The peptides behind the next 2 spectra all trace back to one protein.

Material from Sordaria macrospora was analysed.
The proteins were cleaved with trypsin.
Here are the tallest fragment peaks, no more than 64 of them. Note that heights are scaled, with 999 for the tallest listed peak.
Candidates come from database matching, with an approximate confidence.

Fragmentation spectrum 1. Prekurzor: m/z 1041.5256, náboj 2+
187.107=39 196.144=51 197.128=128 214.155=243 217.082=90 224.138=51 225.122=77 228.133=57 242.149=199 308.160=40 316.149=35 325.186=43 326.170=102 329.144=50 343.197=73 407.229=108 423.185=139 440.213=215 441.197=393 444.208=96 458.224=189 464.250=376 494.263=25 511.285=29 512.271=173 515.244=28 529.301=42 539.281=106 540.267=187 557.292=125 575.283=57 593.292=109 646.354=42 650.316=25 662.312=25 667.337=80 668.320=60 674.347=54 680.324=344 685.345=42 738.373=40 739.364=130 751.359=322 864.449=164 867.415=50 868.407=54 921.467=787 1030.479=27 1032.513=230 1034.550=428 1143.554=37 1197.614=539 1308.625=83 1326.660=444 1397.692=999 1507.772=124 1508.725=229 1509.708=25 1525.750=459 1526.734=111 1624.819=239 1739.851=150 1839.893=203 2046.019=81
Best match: QLTDVQAEYLGLASEGPYK
Estimated confidence: almost certain, 99%
Peak identities: 1397.692 y13; 921.467 y9; 1197.614 y11; 1525.750 y14; 1326.660 y12; 1034.550 y10; 441.197 b4-NH3; 464.250 y4; 680.324 y6; 751.359 y7; 214.155 a2; 1624.819 y15; 1032.513 precursor-H2O++; 1508.725 y14-NH3; 440.213 b4-H2O; 242.149 b2; 458.224 b4; 540.267 b5-NH3; 864.449 y8; 1739.851 y16; 739.364 b7-NH3; 557.292 b5; 593.292 y5; 407.229 y3; 539.281 b5-H2O; 326.170 b3-NH3; 444.208 int. TDVQ; 217.082 int. TD; 667.337 b6-H2O; 225.122 b2-NH3; 343.197 b3; 668.320 b6-NH3; 575.283 y5-H2O; 228.133 int. VQ; 868.407 b8-NH3; 224.138 b2-H2O; 329.144 int. QAE; 867.415 b8-H2O; 325.186 b3-H2O; 529.301 a5; 685.345 b6; 738.373 b7-H2O; 316.149 int. TDV; 1030.479 b9-H2O; 662.312 y6-H2O

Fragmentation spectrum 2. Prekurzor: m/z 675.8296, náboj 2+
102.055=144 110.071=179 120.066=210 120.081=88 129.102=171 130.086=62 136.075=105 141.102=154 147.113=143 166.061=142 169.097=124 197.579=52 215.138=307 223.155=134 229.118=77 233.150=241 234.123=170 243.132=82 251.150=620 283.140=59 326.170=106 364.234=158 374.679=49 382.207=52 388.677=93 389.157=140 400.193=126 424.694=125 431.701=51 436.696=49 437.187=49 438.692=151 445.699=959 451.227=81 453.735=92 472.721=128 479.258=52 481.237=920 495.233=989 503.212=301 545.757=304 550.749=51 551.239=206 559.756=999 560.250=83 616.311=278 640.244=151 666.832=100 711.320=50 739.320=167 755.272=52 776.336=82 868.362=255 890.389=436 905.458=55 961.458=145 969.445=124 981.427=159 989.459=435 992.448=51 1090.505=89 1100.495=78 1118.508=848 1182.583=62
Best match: LHLDHC[+57.0215]NVELT
Estimated confidence: almost certain, 99%
Peak identities: 559.756 b9++; 495.233 b8++; 445.699 b7++; 1118.508 b9; 251.150 b2; 890.389 b7; 989.459 b8; 215.138 y2-H2O; 616.311 b5; 233.150 y2; 120.066 y1; 551.239 b9-NH3++; 110.071 imm. H; 364.234 b3; 961.458 a8; 102.055 y1-H2O; 223.155 a2; 666.832 precursor-H2O++; 388.677 b6++; 1090.505 a9; 243.132 int. EL; 776.336 b6; 1100.495 y9; 229.118 int. LD; 479.258 b4; 550.749 y9++; 436.696 y7++; 437.187 b7-NH3++

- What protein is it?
  Adenosylhomocysteinase (SMACR_03032, A0A8S8ZTV9).

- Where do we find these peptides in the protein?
  LHLDHCNVELT (414-424), QLTDVQAEYLGLASEGPYK (425-443).

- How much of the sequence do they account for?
  A total of 30 of 449 residues (7%).